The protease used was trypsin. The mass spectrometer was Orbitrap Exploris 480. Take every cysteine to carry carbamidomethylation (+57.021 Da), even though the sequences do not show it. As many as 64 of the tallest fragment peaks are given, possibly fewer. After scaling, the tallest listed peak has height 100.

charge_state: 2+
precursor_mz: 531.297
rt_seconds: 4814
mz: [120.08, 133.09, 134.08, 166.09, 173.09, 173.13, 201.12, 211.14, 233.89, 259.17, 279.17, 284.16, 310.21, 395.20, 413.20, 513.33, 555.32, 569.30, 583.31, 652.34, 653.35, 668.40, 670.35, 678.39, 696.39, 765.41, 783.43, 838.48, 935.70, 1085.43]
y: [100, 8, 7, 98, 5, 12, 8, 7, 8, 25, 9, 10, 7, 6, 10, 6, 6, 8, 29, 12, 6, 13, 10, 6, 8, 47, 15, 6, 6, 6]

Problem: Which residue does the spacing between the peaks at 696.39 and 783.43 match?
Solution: gap=87.04; residue=serine (S); residue mass=87.03

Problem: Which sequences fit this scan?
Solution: LPVSEGLSLF (high)

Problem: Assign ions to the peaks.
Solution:
120.08  imm(F)
166.09  y1
173.13  internal-LS-CO
201.12  internal-LS
211.14  b2
279.17  y2
284.16  internal-PVS
310.21  b3
413.20  internal-PVSE
555.32  a6
583.31  b6
668.40  a7
678.39  b7-H2O
696.39  b7
765.41  b8-H2O
783.43  b8

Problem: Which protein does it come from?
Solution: Dipeptidyl-peptidase 5 (AO090011000795-A, Q9Y8E3, Aspergillus oryzae), residues 649 to 658.

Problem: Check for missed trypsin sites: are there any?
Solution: No.

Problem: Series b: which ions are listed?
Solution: b2, b3, b6, b7 and b8.